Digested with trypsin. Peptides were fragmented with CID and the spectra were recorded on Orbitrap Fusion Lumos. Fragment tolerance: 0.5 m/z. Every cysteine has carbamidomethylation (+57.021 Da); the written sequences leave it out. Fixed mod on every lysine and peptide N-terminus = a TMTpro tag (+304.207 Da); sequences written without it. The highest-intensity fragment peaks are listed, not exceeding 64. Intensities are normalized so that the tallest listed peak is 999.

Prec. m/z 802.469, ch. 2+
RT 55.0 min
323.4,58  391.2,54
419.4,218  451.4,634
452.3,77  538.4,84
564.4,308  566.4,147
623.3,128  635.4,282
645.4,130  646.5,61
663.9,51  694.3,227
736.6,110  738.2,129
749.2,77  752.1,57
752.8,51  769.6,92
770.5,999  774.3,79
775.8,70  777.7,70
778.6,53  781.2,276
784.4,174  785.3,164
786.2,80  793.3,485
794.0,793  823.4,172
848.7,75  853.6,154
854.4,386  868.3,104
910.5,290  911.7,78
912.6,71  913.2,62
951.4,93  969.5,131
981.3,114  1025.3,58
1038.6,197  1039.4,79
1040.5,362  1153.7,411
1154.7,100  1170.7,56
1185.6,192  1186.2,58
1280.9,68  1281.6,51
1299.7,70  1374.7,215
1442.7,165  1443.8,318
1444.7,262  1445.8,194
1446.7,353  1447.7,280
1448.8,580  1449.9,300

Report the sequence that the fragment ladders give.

The neutral mass is 1602.923 Da for the 2+ precursor at m/z 802.469.

In the y series, reading runs from the C-terminus and begins at water plus a proton (19.018):
y1 451.4: +432.4 = K(+304.21)
y2 564.4: +113.0 = L/I
y3 635.4: +71.0 = A
y4 736.6: +101.2 = T
y5 823.4: +86.8 = S
y6 910.5: +87.1 = S
y7 981.3: +70.8 = A
y8 1038.6: +57.3 = G
y9 1185.6: +147.0 = F
From the end of the y ladder to the whole peptide (MH+): 418.3 = N with the terminal +304.21

Reading from the N-terminal end, the b series starts at a proton (1.007):
b1 419.4: +418.4 = N with the terminal +304.21
b2 566.4: +147.0 = F
b3 623.3: +56.9 = G
b4 694.3: +71.0 = A
b5 781.2: +86.9 = S
b6 868.3: +87.1 = S
b7 969.5: +101.2 = T
b8 1040.5: +71.0 = A
b9 1153.7: +113.2 = L/I
Last b -> MH+ - H2O (whole peptide): 432.2 = K(+304.21)

So the match is NFGASSTALK, and its mass works out to 1602.923 Da. The steps do not tell L from I, so the letters chosen there are not shown by the ladders.

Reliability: 99%
Identified fragments:
m/z 451.4: y(1)
m/z 564.4: y(2)
m/z 635.4: y(3)
m/z 736.6: y(4)
m/z 823.4: y(5)
m/z 910.5: y(6)
m/z 981.3: y(7)
m/z 1038.6: y(8)
m/z 1185.6: y(9)
m/z 419.4: b(1)
m/z 566.4: b(2)
m/z 623.3: b(3)
m/z 694.3: b(4)
m/z 781.2: b(5)
m/z 868.3: b(6)
m/z 969.5: b(7)
m/z 1040.5: b(8)
m/z 1153.7: b(9)
m/z 951.4: b(7)-H2O
m/z 391.2: a(1)
m/z 538.4: a(2)
m/z 793.3: precursor-H2O++
m/z 452.3: y(1) 13C
m/z 911.7: y(6) 13C
m/z 1039.4: y(8) 13C
m/z 1154.7: b(9) 13C